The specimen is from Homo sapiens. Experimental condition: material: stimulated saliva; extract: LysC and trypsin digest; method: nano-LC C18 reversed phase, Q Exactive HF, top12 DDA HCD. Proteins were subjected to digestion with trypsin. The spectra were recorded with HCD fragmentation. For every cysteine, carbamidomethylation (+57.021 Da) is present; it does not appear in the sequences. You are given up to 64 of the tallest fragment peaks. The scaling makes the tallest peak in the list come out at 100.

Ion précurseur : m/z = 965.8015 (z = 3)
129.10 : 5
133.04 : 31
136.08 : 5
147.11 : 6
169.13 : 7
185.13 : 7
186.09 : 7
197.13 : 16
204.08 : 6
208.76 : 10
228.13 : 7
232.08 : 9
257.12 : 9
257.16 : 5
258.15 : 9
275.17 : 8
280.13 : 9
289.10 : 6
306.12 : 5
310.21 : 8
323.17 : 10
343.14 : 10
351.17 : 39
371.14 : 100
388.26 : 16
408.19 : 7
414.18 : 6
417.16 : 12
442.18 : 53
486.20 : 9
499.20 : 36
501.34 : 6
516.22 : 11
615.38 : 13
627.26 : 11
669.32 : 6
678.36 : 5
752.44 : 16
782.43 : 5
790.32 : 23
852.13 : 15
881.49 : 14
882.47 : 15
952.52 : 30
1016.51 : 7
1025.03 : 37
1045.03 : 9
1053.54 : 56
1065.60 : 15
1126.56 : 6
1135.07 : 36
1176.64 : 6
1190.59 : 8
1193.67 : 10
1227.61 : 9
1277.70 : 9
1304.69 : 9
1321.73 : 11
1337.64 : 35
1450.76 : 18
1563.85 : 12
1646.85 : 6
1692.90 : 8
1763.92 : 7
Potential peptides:
- (pyro)-QVCAGQYGPGMAELEQQIAEHNILQK [99%]
Modifications: cyclisation to pyroglutamate on the N-terminus
Formula: C124H195N35O41S2
Precursor error: +4.7 ppm
Share of listed intensity explained: 79%
Backbone bonds with an ion: 21 of 25
Protein match: Envoplakin (EVPL, Q92817)
Protein's organism: Homo sapiens
What each peak is:
y(1)	147.11
y(2)	275.17
y(3)	388.26
y(4)	501.34
y(5)	615.38
y(6)	752.44
y(7)	881.49
y(8)	952.52
y(9)	1065.60
y(10)	1193.67
y(11)	1321.73
y(12)	1450.76
y(13)	1563.85
y(13)++	782.43
y(14)	1692.90
y(15)	1763.92
y(15)++	882.47
y(18)++	1025.03
y(19)++	1053.54
y(20)++	1135.07
y(22)++	1227.61
b(3)	371.14
b(4)	442.18
b(5)	499.20
b(6)	627.26
b(7)	790.32
y(1)-H2O	129.10
y(2)-H2O	257.16
y(2)-NH3	258.15
y(10)-NH3	1176.64
y(11)-NH3	1304.69
y(18)-NH3++	1016.51
y(19)-NH3++	1045.03
y(20)-NH3++	1126.56
y(21)-NH3++	1190.59
a(3)	343.14
a(4)	414.18
int(IA)	185.13
int(GQ)	186.09
int(CA-CO)	204.08
int(NI)	228.13
int(CA)	232.08
int(QQ)	257.12
int(CAG)	289.10
int(CAGQ)	417.16
int(PGMAE)	486.20
immonium C(cam)	133.04
immonium Y	136.08